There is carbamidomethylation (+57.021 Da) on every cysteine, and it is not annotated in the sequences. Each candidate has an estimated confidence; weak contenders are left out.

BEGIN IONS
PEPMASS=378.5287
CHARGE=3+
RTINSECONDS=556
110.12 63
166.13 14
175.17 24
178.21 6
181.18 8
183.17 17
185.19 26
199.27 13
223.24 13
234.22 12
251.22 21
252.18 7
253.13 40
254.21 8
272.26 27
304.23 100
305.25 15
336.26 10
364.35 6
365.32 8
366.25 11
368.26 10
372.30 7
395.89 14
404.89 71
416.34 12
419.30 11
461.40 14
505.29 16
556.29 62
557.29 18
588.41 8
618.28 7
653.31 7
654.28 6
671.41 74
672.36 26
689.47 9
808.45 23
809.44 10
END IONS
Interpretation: VLLHDHDER
Estimated confidence: almost certain
Mods: none
Cleavages seen: 7 of 8
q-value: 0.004
Termini: one end was not made by the enzyme
Order not shown by the fragments: V1-L2
Ions assigned: 175.17 [y1], 304.23 [y2], 419.30 [y3], 556.29 [y4], 671.41 [y5], 336.26 [y5(2+)], 808.45 [y6], 404.89 [y6(2+)], 461.40 [y7(2+)], 653.31 [y5-H2O], 395.89 [y6-H2O(2+)], 223.24 [b4-H2O(2+)], 185.19 [a2], 110.12 [imm(H)], 557.29 [y4+i], 672.36 [y5+i], 809.44 [y6+i]

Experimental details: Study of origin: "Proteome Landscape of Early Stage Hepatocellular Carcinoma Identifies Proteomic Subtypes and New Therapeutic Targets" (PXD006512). Organism(s): Homo sapiens. Enzyme used for proteolysis: trypsin. Setup: Orbitrap Fusion, HCD. Low-resolution MS/MS; allow 0.5 m/z on fragment masses.